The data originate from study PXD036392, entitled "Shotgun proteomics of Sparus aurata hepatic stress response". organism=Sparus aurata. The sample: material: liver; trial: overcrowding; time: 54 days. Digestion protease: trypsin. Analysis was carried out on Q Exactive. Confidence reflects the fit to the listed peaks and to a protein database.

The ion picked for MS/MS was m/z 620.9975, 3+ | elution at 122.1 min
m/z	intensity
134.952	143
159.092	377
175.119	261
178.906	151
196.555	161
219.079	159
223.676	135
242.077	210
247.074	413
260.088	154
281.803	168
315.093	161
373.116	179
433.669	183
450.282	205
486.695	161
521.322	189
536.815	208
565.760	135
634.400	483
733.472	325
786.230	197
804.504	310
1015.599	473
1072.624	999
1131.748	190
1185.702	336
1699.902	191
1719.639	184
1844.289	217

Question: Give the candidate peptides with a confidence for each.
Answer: MDGSVWLGPNAVLAFKR - 99%

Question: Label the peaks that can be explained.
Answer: 159.092 [imm. W], 175.119 [y1], 219.079 [a2], 242.077 [DGS-H2O internal], 247.074 [b2], 260.088 [DGS internal], 373.116 [b4-H2O], 450.282 [y3], 521.322 [y4], 536.815 [y10++], 634.400 [y5], 733.472 [y6], 804.504 [y7], 1015.599 [y9], 1072.624 [y10], 1185.702 [y11]

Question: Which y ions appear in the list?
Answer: y1, y3, y4, y5, y6, y7, y9, y10 and y11.

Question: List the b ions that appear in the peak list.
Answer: b2.

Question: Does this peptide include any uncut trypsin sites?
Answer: 1, C-terminal to K16.

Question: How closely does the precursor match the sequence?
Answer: That is an error of -0.5 ppm, since the calculated m/z is 620.9978.